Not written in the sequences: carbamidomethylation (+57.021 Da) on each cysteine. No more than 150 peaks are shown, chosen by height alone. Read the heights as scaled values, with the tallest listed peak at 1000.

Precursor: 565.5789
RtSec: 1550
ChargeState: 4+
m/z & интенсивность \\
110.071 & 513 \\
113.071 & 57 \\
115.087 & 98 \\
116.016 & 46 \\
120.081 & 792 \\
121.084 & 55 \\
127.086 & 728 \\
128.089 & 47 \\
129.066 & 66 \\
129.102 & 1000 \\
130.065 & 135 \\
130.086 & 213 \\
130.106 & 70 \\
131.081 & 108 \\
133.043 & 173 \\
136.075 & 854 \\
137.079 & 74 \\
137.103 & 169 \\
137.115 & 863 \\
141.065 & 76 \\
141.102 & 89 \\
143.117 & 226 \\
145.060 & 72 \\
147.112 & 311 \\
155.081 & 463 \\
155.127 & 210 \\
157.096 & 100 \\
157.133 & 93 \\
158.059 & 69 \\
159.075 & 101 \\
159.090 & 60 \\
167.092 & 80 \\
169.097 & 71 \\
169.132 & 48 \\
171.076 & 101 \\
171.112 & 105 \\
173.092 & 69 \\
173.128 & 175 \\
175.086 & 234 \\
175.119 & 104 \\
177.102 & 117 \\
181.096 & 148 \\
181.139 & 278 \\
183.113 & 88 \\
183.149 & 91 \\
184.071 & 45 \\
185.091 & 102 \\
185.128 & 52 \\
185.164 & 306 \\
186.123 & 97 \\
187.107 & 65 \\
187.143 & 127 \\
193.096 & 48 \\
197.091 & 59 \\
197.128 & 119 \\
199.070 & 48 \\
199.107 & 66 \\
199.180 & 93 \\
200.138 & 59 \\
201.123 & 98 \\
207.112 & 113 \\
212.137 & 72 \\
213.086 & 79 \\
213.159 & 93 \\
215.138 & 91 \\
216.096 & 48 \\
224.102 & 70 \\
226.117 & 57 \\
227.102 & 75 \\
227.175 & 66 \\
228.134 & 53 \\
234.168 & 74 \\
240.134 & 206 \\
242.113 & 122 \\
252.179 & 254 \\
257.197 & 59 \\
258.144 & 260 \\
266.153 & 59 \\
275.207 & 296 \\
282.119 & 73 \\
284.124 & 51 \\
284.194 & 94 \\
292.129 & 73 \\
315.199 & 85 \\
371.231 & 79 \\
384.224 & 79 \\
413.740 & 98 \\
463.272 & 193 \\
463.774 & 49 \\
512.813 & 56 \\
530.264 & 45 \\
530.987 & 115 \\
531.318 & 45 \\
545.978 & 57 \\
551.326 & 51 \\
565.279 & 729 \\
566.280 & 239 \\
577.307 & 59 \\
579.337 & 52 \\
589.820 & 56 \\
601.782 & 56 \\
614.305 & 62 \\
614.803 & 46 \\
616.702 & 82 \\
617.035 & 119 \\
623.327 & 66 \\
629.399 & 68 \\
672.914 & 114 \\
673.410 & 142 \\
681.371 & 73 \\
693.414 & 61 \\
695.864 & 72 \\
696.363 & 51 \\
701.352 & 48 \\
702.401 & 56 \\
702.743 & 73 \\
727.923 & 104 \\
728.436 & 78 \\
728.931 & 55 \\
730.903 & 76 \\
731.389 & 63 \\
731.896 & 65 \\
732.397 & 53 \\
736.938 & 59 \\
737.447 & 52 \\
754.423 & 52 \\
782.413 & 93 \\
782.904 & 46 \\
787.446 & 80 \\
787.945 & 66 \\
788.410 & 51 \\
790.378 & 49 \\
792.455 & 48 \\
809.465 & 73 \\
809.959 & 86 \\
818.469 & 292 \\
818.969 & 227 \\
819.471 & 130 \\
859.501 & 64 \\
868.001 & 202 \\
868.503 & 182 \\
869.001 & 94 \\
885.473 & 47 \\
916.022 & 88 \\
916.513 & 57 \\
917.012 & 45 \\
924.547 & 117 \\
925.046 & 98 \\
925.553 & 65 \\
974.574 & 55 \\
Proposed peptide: GPSGLLVYQGKGKFAIRPDKK
Certainty: confident
Theoretical neutral mass: 2258.2899 Da
Error: -1.5 ppm
Intensity explained: 44%
Bond coverage: 12 of 20
Protein's organism: Homo sapiens
Neutral mass: 2258.286 Da
Stretches of unproven order: G4-L5, G10-K13, F14-I16, R17-D19
Fragment matches:
- 120.081: imm(F)
- 121.084: imm(F) iso1
- 127.086: a2
- 128.089: a2 iso1
- 129.102: y1-H2O
- 130.086: y1-NH3
- 130.106: y1-H2O iso1
- 136.075: imm(Y)
- 137.079: imm(Y) iso1
- 147.112: y1
- 155.081: b2
- 187.107: y3-NH3 2+
- 215.138: y5 3+
- 224.102: b3-H2O
- 240.134: int(SGL-H2O)
- 242.113: b3
- 257.197: y2-H2O
- 258.144: int(SGL)
- 275.207: y2
- 371.231: int(SGLL)
- 545.978: y14 3+
- 551.326: y20 4+
- 616.702: y16 3+
- 617.035: y16 3+ iso1
- 672.914: y12 2+
- 673.410: y18 3+
- 702.401: y19 3+
- 727.923: y13-H2O 2+
- 728.436: y13-NH3 2+
- 728.931: y13-NH3 2+ iso1
- 736.938: y13 2+
- 787.446: b8
- 809.465: y14-H2O 2+
- 809.959: y14-NH3 2+
- 818.469: y14 2+
- 818.969: y14 2+ iso1
- 819.471: y14 2+ iso2
- 859.501: y15-NH3 2+
- 868.001: y15 2+
- 868.503: y15 2+ iso1
- 869.001: y15 2+ iso2
- 916.022: y16-NH3 2+
- 924.547: y16 2+
- 925.046: y16 2+ iso1
- 925.553: y16 2+ iso2
- 974.574: y8

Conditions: Organism: Homo sapiens. Experimental condition: material: primary proximal tubular epithelial cells; method: SILAC spike-in (heavy reference), Q Exactive. Frag. method: HCD.